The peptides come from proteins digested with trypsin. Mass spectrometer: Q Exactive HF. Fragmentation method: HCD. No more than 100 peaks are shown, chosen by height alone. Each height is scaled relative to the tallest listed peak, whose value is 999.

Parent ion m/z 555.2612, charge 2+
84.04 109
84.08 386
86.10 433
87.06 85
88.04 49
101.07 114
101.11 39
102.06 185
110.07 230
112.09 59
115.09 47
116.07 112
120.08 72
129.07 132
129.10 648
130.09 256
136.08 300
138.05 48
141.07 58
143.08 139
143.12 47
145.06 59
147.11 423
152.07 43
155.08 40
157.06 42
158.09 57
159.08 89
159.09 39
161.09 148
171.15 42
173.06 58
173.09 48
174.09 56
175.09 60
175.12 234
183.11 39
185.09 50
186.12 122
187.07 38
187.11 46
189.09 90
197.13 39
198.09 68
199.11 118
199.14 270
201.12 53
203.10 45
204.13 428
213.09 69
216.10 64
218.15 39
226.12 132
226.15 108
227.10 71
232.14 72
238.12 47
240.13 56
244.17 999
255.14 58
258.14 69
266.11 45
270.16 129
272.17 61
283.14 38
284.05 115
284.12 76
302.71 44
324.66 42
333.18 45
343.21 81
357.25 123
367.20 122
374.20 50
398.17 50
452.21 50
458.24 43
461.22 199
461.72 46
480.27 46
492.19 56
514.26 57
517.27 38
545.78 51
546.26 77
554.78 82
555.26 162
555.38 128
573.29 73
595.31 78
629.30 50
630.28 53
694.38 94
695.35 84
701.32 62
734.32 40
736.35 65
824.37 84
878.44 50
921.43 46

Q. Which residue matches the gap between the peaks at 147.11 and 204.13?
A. Subtraction gives 57.02, which matches the residue mass of glycine (G) (57.02).

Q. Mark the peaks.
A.
84.04 imm. E-18
84.08 imm. K-17
87.06 imm. N
101.11 imm. K
102.06 imm. E
120.08 imm. F
129.10 y1-18
130.09 y1-17
147.11 y1
161.09 a2
186.12 y2-18
187.11 y2-17
189.09 b2
204.13 y2
258.14 a3
333.18 y3
452.21 y8-18^2+
461.22 y8^2+
461.72 y8^2+ 13C
546.26 prec-18^2+
630.28 b6
695.35 y6
824.37 y7
921.43 y8

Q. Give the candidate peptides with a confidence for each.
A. STPETNFEGK (prob. 0.99)

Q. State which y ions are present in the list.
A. y1, y2, y3, y6, y7 and y8.

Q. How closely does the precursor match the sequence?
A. Using the theoretical m/z of 555.2591, one obtains an error of +3.8 ppm.

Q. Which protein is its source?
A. Galectin (C53D6.7, Q18813, Caenorhabditis elegans), residues 242 to 251.